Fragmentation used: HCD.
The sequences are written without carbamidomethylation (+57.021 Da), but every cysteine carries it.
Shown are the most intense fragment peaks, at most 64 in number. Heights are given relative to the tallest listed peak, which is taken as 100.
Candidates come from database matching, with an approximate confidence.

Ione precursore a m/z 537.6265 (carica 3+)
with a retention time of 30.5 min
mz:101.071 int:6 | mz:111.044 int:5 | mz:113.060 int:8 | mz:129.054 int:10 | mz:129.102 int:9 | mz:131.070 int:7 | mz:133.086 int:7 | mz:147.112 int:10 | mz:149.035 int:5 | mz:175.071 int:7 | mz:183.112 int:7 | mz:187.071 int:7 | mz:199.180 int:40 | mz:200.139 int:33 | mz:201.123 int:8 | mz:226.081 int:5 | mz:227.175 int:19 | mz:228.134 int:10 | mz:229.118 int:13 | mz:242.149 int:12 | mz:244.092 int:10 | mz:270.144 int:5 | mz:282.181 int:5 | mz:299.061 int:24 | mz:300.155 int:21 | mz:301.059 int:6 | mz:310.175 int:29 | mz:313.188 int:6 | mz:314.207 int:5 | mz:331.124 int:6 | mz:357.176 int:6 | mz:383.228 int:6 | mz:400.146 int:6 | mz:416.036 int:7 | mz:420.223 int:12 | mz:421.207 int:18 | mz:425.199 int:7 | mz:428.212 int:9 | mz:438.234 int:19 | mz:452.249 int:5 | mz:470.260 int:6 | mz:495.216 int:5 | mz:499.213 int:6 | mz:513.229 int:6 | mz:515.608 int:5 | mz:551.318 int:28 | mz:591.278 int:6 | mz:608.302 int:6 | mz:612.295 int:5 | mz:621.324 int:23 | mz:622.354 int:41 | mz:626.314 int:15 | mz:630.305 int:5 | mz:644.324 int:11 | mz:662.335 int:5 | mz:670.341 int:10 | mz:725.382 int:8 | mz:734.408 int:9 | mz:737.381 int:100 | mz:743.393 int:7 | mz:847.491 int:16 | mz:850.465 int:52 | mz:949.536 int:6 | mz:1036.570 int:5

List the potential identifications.
LLSSSSSVIDALQYK
Estimated confidence: firm
Lower-ranked matches: n/a

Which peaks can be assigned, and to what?
imm(Q) 101.07
y1-H2O 129.10
y1 147.11
internal SS 175.07
internal LS-H2O 183.11
internal DA 187.07
a2 199.18
internal LS 201.12
b2 227.18
internal ID 229.12
internal LQ 242.15
internal IDA 300.16
y2 310.18
internal ALQ 313.19
b3 314.21
b4-H2O 383.23
y3-H2O 420.22
y3-NH3 421.21
internal DALQ 428.21
y3 438.23
b5-H2O 470.26
y4 551.32
y5 622.35
b7-H2O 644.32
b7 662.34
y6 737.38
b8-H2O 743.39
y7 850.47
y8 949.54
y9 1036.57

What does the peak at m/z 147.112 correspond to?
mz=147.112; ion=y1; description=the last residue (K), charge 1+

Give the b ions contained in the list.
b2, b3 and b7.